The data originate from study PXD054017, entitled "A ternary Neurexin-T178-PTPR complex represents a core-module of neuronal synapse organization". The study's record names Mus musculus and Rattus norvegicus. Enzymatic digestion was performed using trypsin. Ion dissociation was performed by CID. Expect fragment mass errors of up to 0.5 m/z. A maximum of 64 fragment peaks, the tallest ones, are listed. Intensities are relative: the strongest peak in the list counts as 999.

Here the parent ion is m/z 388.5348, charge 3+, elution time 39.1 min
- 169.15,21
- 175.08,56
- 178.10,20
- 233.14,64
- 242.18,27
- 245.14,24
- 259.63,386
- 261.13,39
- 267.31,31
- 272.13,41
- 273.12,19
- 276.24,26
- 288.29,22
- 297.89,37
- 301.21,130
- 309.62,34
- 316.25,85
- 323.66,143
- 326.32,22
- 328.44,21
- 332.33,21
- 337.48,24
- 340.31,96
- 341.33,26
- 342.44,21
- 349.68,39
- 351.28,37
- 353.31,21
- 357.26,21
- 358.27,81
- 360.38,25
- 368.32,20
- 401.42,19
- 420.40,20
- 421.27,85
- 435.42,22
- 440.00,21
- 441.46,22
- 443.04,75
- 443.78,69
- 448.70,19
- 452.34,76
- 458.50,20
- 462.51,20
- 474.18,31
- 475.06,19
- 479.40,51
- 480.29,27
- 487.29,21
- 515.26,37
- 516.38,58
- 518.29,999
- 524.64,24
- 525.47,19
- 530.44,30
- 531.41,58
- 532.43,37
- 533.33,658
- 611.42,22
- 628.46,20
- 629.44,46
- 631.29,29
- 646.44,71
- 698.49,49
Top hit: FISANLPC[Carbamidomethyl]NK
Estimated confidence: 90%
Monoisotopic mass: 1162.5805 Da; Precursor error: +1.8 ppm; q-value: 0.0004; Neutral mass: 1162.583 Da
Peak assignments: y4++ (259.63), y5++ (316.25), b6++ (323.66), y3+ (421.27), y4+ (518.29), b5+ (533.33), y5+ (631.29), b6+ (646.44)